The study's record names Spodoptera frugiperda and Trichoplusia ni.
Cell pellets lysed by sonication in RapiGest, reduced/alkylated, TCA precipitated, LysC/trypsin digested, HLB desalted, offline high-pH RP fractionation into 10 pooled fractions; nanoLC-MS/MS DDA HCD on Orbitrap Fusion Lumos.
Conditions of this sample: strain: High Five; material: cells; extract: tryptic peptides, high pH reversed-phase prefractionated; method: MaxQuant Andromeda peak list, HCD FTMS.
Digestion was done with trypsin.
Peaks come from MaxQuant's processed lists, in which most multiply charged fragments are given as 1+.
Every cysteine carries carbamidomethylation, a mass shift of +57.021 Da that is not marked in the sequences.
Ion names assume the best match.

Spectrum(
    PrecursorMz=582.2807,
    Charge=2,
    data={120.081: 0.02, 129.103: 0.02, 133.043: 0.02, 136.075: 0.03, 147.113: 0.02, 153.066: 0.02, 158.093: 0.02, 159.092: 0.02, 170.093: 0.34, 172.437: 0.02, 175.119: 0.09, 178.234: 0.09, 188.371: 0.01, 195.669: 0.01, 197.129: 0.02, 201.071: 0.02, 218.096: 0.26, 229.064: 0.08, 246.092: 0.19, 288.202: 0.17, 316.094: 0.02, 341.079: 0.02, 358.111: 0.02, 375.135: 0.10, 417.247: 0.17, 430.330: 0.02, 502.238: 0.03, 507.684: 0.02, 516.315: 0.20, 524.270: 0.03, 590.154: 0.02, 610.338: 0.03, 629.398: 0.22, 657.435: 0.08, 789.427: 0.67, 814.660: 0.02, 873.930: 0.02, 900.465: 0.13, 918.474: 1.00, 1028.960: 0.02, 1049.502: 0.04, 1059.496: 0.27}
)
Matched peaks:
- imm C(cam), 133.043
- y1-NH3, 158.093
- y1, 175.119
- a2, 218.096
- b2-NH3, 229.064
- b2, 246.092
- y2, 288.202
- b3-NH3, 358.111
- b3, 375.135
- y3, 417.247
- y4, 516.315
- y5, 629.398
- y6, 789.427
- y7-H2O, 900.465
- y7, 918.474
- y8, 1049.502
Best hit: NMECLVEIR
Estimated probability: 0.99
Alternatives: none in contention
Monoisotopic mass: 1162.5475 Da; Precursor mass error: -0.5 ppm; Matched intensity: 73%; Organism: Trichoplusia ni; Measured neutral mass: 1162.547 Da